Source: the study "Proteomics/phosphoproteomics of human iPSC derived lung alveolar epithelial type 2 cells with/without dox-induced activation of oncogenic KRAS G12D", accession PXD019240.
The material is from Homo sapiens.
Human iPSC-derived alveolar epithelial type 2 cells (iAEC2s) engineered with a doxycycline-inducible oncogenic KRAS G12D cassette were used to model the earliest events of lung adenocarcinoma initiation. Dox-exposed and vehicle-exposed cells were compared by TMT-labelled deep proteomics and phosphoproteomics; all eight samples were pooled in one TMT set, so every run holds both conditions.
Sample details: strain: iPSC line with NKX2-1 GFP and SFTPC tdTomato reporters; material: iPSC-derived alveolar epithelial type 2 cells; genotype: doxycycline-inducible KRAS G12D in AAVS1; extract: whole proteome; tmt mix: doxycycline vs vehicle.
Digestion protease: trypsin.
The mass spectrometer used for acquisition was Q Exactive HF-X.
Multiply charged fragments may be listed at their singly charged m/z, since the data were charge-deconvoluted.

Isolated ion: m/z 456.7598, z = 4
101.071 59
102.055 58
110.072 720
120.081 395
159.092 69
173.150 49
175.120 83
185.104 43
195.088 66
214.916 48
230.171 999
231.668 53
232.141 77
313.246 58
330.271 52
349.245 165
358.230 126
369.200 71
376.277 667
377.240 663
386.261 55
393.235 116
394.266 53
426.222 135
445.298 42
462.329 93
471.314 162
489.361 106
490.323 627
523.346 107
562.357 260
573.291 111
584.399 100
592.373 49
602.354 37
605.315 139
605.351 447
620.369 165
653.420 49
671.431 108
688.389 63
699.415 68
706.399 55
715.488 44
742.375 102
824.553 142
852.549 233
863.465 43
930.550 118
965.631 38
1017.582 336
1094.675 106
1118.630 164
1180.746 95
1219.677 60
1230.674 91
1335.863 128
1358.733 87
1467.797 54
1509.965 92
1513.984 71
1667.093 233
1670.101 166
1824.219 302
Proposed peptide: (tmt)-FIDTTSK(tmt)FGHGR, 0.99
PTMs: a TMT 6/10/11-plex tag on the N-terminus and a TMT 6/10/11-plex tag on K7
Elemental formula: C77[13C]8H132N20[15N]2O22
Error: +0.3 ppm
Cleavages seen: 11 of 11
Order taken from the database: none
Explained peaks:
110.072 immonium H
120.081 immonium F
175.120 y1
185.104 y3²⁺
195.088 internal GH
230.171 cleaved tag
232.141 y2
349.245 a1
369.200 y3
377.240 b1
426.222 y4
445.298 internal SK(tmt)
462.329 a2
490.323 b2
562.357 internal K(tmt)FG
573.291 y5
605.351 b3
688.389 b4-H2O
699.415 internal K(tmt)FGH
706.399 b4
930.550 y6
1017.582 y7
1118.630 y8
1219.677 y9